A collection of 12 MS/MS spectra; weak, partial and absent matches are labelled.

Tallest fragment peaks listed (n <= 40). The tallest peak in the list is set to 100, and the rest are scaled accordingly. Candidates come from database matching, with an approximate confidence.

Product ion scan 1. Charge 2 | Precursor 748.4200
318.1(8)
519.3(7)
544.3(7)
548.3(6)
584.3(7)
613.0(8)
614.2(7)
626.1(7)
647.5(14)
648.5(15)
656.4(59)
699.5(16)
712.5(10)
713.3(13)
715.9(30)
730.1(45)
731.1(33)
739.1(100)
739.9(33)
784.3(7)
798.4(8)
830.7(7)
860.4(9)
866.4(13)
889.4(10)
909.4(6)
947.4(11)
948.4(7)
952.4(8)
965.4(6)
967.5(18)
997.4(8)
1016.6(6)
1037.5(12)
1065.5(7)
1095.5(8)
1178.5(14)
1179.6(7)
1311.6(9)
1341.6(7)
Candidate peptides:
- AISEQTGK[+8.0142]ELLYK[+8.0142] (confidence 99%)
Calculated mass: 1494.8265 Da
Precursor error: -0.7 ppm
Intensity explained: 52%
Measured neutral mass: 1494.825 Da
Order taken from the database: G7-E9
Ions assigned: 318.1 (y2), 544.3 (y4), 548.3 (y9++), 613.0 (y10++), 647.5 (y11-H2O++), 656.4 (y11++), 713.3 (y12++), 739.1 (parent-H2O++), 866.4 (y7), 952.4 (b9), 967.5 (y8), 1037.5 (a10), 1065.5 (b10), 1095.5 (y9), 1178.5 (b11), 1179.6 (b11 M+1), 1311.6 (y11), 1341.6 (b12)

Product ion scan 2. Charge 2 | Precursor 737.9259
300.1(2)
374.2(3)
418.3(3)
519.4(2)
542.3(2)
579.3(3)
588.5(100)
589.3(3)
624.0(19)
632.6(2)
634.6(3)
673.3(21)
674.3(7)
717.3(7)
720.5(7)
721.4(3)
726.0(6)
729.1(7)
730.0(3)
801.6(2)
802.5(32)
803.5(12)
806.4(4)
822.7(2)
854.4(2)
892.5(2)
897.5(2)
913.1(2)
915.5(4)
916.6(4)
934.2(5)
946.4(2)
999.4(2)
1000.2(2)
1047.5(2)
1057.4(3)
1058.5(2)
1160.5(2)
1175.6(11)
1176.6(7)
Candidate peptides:
- DLAPYLPSVTPGLK[+4.0251] (confidence 90%)
Calculated mass: 1473.8381 Da
Precursor error: -0.6 ppm
Intensity explained: 75%
Measured neutral mass: 1473.837 Da
Order taken from the database: D1-L2, P4-Y5, P7-V9, P11-K14
Ions assigned: 300.1 (b3), 418.3 (y4), 519.4 (y5), 542.3 (b5-H2O), 579.3 (y11-H2O++), 588.5 (y11++), 624.0 (y12++), 673.3 (b6), 674.3 (b6 M+1), 802.5 (y8), 803.5 (y8 M+1), 897.5 (y9-H2O), 915.5 (y9), 1057.4 (b10), 1058.5 (b10 M+1), 1175.6 (y11), 1176.6 (y11 M+1)

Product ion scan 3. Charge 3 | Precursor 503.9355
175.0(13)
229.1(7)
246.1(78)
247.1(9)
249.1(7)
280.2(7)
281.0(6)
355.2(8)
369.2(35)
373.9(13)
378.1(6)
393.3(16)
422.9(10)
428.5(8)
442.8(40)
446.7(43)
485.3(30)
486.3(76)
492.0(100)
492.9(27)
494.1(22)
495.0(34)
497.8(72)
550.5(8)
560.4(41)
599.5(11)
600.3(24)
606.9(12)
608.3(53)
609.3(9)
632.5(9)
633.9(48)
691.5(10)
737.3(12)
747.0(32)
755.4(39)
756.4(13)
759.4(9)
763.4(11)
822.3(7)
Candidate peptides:
- QDFVQHFSQIVR[+6.0201] (confidence 99%)
Calculated mass: 1508.7831 Da
Precursor error: +1.0 ppm
Intensity explained: 59%
Measured neutral mass: 1508.785 Da
Order taken from the database: V4-Q5, H6-F7, V11-R12
Ions assigned: 280.2 (y2), 369.2 (b6-H2O++ or y6-H2O++), 373.9 (y9+++ or b3-NH3), 393.3 (y3), 422.9 (y10+++), 442.8 (b7-H2O++), 446.7 (y7++), 486.3 (b8-H2O++), 495.0 (b8++), 497.8 (parent-H2O+++), 550.5 (b9-H2O++), 560.4 (y9++), 600.3 (b5-H2O), 606.9 (b10-H2O++), 608.3 (y5), 609.3 (y5 M+1), 633.9 (y10++), 691.5 (y11++), 737.3 (b6-H2O or y6-H2O), 755.4 (y6 or b6)

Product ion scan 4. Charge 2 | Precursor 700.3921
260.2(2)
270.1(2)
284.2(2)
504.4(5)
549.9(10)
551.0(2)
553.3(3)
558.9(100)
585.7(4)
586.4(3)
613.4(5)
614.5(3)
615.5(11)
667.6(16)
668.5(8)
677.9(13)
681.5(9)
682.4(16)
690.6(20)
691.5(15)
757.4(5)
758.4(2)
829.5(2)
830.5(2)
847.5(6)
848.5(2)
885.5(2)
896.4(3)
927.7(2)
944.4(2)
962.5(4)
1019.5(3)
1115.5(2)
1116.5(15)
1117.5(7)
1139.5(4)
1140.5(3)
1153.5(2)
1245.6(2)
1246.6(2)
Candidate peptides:
- LGLPGDEVDNK[+8.0142]VK[+8.0142] (confidence 99%)
Calculated mass: 1398.7689 Da
Precursor error: +0.5 ppm
Intensity explained: 60%
Measured neutral mass: 1398.770 Da
Order taken from the database: L1-G2, V8-D9, N10-V12
Ions assigned: 284.2 (b3), 504.4 (y4), 549.9 (y10-H2O++), 553.3 (b6), 558.9 (y10++), 615.5 (y11++), 682.4 (b7), 829.5 (y7-H2O), 830.5 (y7-NH3), 847.5 (y7), 848.5 (y7 M+1), 896.4 (b9), 962.5 (y8), 1019.5 (y9), 1116.5 (y10), 1117.5 (y10 M+1), 1245.6 (b12), 1246.6 (b12 M+1)

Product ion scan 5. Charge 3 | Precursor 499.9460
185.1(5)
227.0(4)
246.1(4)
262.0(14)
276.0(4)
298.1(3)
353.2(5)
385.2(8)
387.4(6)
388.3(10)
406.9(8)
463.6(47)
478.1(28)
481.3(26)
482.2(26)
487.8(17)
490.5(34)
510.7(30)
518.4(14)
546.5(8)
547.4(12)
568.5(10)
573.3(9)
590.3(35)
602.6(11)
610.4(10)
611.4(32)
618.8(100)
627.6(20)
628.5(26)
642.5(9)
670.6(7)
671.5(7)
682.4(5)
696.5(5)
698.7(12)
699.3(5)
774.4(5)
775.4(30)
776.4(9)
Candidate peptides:
- TC[+57.0215]TDIK[+4.0251]PEWLVK[+4.0251] (confidence 55%)
Measured neutral mass: 1496.816 Da
Ions assigned: 262.0 (b2), 353.2 (b6-H2O++), 388.3 (y6++), 478.1 (b4), 510.7 (y8++), 568.5 (y9++ or b9++), 573.3 (b5-H2O), 618.8 (y10++), 698.7 (y11++), 775.4 (y6), 776.4 (y6 M+1)

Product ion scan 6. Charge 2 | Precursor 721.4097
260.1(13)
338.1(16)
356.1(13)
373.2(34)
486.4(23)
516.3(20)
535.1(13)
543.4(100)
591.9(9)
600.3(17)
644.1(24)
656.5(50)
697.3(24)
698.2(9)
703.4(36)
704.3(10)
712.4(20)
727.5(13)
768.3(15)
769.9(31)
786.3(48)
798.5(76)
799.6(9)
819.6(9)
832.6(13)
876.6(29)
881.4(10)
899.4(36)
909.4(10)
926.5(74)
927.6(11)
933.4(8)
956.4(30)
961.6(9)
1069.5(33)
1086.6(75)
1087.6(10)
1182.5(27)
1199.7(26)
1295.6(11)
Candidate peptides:
- [+26.0157]-ESLC[+57.0215]QAALGLILK (confidence 85%)
Calculated mass: 1440.8010 Da
Precursor error: +2.6 ppm
Intensity explained: 82%
Measured neutral mass: 1440.805 Da
Order taken from the database: E1-S2
Ions assigned: 260.1 (y2), 338.1 (b3-H2O), 356.1 (b3), 373.2 (y3), 486.4 (y4), 516.3 (b4), 543.4 (y5), 600.3 (y11++), 644.1 (b5 or y12++), 656.5 (y6), 697.3 (b6-H2O), 712.4 (parent-H2O++), 727.5 (y7), 768.3 (b7-H2O), 786.3 (b7), 798.5 (y8), 799.6 (y8 M+1), 881.4 (b8-H2O), 899.4 (b8), 926.5 (y9), 927.6 (y9 M+1), 956.4 (b9), 1069.5 (b10), 1086.6 (y10), 1087.6 (y10 M+1), 1182.5 (b11), 1199.7 (y11), 1295.6 (b12)

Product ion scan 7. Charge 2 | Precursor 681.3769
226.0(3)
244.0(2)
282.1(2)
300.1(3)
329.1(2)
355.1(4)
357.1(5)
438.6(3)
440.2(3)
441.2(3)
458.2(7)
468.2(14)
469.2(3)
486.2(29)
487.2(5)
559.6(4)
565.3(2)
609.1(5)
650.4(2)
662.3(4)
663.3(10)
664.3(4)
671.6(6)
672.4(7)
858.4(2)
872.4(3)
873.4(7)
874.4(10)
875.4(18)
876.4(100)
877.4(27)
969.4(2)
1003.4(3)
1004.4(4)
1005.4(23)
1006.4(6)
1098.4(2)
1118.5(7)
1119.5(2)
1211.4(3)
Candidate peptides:
- GSVLEPEGTVEIK[+4.0251] (confidence 99%)
Calculated mass: 1360.7388 Da
Precursor error: +0.4 ppm
Intensity explained: 74%
Measured neutral mass: 1360.739 Da
Order taken from the database: G1-V3, P6-E7, G8-V10
Ions assigned: 226.0 (b3-H2O), 244.0 (b3), 329.1 (a4), 357.1 (b4), 438.6 (y8++), 458.2 (a5), 468.2 (b5-H2O), 486.2 (b5), 487.2 (b5 M+1), 559.6 (y10++), 565.3 (b6-H2O), 650.4 (y6), 672.4 (parent-H2O++), 858.4 (y8-H2O), 876.4 (y8), 877.4 (y8 M+1), 969.4 (b10), 1005.4 (y9), 1006.4 (y9 M+1), 1098.4 (b11), 1118.5 (y10), 1119.5 (y10 M+1), 1211.4 (b12)

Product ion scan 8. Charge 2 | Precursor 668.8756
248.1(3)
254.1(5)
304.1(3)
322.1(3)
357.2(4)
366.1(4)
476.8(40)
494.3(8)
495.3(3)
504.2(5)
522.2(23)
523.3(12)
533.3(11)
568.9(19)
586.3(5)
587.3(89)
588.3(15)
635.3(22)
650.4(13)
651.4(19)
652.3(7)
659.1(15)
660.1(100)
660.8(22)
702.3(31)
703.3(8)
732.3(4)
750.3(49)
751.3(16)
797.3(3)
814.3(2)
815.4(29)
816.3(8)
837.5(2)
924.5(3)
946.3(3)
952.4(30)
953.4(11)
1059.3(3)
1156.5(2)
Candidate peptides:
- VTAIHIDPATHR[+6.0201] (confidence 99%)
Calculated mass: 1335.7355 Da
Precursor error: +0.9 ppm
Intensity explained: 81%
Measured neutral mass: 1335.737 Da
Order taken from the database: V1-T2, P8-H11
Ions assigned: 254.1 (b3-H2O), 357.2 (a4), 476.8 (y8++), 494.3 (a5), 504.2 (b5-H2O), 522.2 (b5), 533.3 (y9++), 568.9 (y10++), 587.3 (y5), 588.3 (y5 M+1), 635.3 (b6), 660.1 (parent-H2O++), 702.3 (y6), 703.3 (y6 M+1), 732.3 (b7-H2O), 750.3 (b7), 751.3 (b7 M+1), 797.3 (y7-H2O), 815.4 (y7), 816.3 (y7 M+1), 952.4 (y8), 953.4 (y8 M+1), 1156.5 (b11)

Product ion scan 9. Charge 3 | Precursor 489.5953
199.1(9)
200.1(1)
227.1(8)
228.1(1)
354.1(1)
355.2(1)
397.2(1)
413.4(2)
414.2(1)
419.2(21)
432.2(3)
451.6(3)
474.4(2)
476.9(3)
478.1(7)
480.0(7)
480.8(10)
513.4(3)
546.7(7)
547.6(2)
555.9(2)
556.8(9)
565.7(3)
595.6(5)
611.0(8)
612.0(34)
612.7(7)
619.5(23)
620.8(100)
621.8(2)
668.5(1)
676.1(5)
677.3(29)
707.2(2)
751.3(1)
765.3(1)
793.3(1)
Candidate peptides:
- ILQEYITQEGHK[+8.0142] (confidence 80%)
Measured neutral mass: 1465.764 Da
Ions assigned: 199.1 (a2), 227.1 (b2), 478.1 (y4), 556.8 (y9++), 612.0 (y10-H2O++), 620.8 (y10++), 677.3 (y11++)

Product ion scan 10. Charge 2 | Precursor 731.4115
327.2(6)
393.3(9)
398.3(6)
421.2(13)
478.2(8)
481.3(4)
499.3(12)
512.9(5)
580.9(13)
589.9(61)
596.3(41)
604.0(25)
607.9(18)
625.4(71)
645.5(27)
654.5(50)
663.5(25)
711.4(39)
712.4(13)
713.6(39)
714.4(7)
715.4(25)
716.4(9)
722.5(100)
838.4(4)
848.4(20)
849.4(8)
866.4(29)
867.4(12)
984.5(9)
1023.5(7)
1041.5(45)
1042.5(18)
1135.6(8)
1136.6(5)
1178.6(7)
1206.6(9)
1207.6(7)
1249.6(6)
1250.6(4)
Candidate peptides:
- VIAHGK[+8.0142]DHPTAATK[+8.0142] (confidence 99%)
Calculated mass: 1460.8071 Da
Precursor error: +0.9 ppm
Intensity explained: 87%
Measured neutral mass: 1460.808 Da
Order taken from the database: V1-I2, D7-H8
Ions assigned: 327.2 (y3), 393.3 (a4), 398.3 (y4), 421.2 (b4), 478.2 (b5), 481.3 (y5-H2O), 499.3 (y5), 580.9 (y11-H2O++), 589.9 (y11++), 596.3 (y6), 604.0 (b12++), 625.4 (y12++), 645.5 (b13-H2O++), 654.5 (b13++), 711.4 (b7-H2O), 712.4 (b7-H2O M+1), 715.4 (y7-H2O), 716.4 (y7-H2O M+1), 722.5 (parent-H2O++), 838.4 (a8), 848.4 (y8), 866.4 (b8), 867.4 (b8 M+1), 984.5 (y9), 1023.5 (y10-H2O), 1041.5 (y10), 1042.5 (y10 M+1), 1135.6 (b11), 1136.6 (b11 M+1), 1206.6 (b12), 1207.6 (b12 M+1), 1249.6 (y12), 1250.6 (y12 M+1)

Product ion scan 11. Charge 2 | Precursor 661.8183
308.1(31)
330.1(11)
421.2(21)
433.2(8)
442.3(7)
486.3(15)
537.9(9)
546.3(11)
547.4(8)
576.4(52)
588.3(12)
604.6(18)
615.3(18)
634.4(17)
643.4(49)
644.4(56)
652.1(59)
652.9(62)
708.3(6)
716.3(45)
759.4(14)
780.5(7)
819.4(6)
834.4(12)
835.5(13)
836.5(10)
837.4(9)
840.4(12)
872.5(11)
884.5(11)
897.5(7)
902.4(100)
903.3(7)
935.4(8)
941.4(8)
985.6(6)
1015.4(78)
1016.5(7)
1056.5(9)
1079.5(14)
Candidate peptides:
- FC[+57.0215]IWTESAFR[+6.0201] (confidence 99%)
Calculated mass: 1321.6221 Da
Precursor error: -0.0 ppm
Intensity explained: 48%
Measured neutral mass: 1321.622 Da
Order taken from the database: S7-R10
Ions assigned: 308.1 (b2), 421.2 (b3), 486.3 (y4), 588.3 (y9++), 615.3 (y5), 652.9 (parent-H2O++), 708.3 (b5), 716.3 (y6), 819.4 (b6-H2O), 884.5 (y7-H2O), 902.4 (y7), 903.3 (y7 M+1), 1015.4 (y8), 1016.5 (y8 M+1)

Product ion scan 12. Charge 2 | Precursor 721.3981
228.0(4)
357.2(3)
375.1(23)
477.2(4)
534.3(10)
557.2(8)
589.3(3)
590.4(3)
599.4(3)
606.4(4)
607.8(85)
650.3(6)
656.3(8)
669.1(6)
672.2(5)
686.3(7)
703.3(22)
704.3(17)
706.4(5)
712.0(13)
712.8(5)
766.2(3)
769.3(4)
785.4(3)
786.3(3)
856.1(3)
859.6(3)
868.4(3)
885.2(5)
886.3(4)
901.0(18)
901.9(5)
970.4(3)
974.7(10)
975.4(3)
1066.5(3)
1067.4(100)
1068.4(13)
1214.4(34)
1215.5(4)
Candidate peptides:
- NIFPSNLVSAAFR[+6.0201] (confidence 99%)
Calculated mass: 1440.7821 Da
Precursor error: -0.3 ppm
Intensity explained: 65%
Measured neutral mass: 1440.782 Da
Order taken from the database: N1-I2, S5-L7, S9-R13
Ions assigned: 228.0 (b2), 357.2 (b3-H2O), 375.1 (b3), 534.3 (y10++), 557.2 (y5), 607.8 (y11++), 712.0 (parent-H2O++), 786.3 (b7), 868.4 (b8-NH3), 970.4 (y9), 1067.4 (y10), 1068.4 (y10 M+1), 1214.4 (y11), 1215.5 (y11 M+1)

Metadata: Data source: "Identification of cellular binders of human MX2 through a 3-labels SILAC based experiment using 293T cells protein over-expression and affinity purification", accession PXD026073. The biological source of the sample is Homo sapiens. Proteins were subjected to digestion with trypsin. The spectra were recorded on LTQ Orbitrap Velos. Expect fragment mass errors of up to 0.5 m/z.